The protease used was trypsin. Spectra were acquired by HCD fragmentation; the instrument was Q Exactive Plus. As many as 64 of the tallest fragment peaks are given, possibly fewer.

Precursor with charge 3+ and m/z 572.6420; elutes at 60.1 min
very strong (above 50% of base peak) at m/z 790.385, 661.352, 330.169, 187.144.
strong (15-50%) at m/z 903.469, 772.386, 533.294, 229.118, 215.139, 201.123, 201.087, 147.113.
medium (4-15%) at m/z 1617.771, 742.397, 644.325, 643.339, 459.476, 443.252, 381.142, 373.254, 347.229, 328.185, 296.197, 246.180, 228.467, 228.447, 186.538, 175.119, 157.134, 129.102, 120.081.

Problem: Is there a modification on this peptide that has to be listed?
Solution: No, there is none to report.

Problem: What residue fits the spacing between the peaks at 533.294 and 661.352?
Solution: A difference of 128.058 is observed; it matches glutamine (Q), residue mass 128.059.

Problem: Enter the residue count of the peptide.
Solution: The peptide has 16 residues.

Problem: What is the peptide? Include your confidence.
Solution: TLDLVAEALEQGETVK
Probability: 99%

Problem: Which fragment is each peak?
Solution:
147.113,y1
246.180,y2
347.229,y3
533.294,y5
661.352,y6
903.469,y8
215.139,b2
330.169,b3
443.252,b4
742.397,b7
129.102,y1-H2O
643.339,y6-H2O
644.325,y6-NH3
772.386,y7-H2O
187.144,a2
201.087,int. AE
201.123,int. TV
229.118,int. LD
328.185,int. DLV

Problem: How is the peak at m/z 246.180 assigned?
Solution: Assignment for m/z 246.180: y2, i.e. the last 2 residues (VK), charge 1+.

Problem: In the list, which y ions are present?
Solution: y1, y2, y3, y5, y6 and y8.